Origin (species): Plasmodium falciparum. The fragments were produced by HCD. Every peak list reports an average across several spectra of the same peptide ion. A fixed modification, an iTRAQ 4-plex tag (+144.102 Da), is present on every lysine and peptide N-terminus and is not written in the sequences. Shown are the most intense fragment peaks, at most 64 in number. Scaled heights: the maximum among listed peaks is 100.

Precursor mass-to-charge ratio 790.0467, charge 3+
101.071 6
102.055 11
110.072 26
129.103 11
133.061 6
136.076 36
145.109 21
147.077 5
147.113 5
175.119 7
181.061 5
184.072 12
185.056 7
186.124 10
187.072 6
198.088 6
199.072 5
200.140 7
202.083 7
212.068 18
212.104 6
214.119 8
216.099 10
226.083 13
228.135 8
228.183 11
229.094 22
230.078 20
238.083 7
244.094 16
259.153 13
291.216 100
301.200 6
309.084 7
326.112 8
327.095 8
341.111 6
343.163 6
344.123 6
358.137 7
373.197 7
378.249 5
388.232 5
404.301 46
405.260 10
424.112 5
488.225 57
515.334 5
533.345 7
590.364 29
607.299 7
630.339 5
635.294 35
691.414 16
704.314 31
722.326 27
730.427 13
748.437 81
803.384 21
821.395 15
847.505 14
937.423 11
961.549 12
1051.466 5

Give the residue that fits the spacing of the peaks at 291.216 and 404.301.
The gap comes to 113.085. The residue that fits is leucine or isoleucine (L/I), residue mass 113.084.

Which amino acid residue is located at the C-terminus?
Lysine (K).

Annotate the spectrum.
  291.216 y1 +K
  404.301 y2 +I
  533.345 y3 +E
  590.364 y4 +G
  691.414 y5 +T
  748.437 y6 +G
  847.505 y7 +V
  961.549 y8 +N
  259.153 b1 +N
  373.197 b2 +N
  488.225 b3 +D
  635.294 b4 +F
  722.326 b5 +S
  821.395 b6 +V
  515.334 y3-H2O
  730.427 y6-H2O
  704.314 b5-H2O
  803.384 b6-H2O
  607.299 a4
  186.124 int NV-CO
  187.072 int GE
  198.088 int GTG-H2O
  202.083 int ND-CO
  214.119 int NV
  216.099 int GTG
  226.083 int NE-H2O
  229.094 int NN
  230.078 int ND
  244.094 int NE
  343.163 int ENV
  344.123 int DNN
  358.137 int NNE
  102.055 imm E
  145.109 cleaved tag

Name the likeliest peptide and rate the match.
NNDFSVDNNNENVGTGEIK (secure)

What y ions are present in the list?
y1, y2, y3, y4, y5, y6, y7 and y8.

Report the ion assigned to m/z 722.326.
m/z 722.326 = b5; the first 5 residues (NNDFS), charge 1+.

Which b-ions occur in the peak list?
b1, b2, b3, b4, b5 and b6.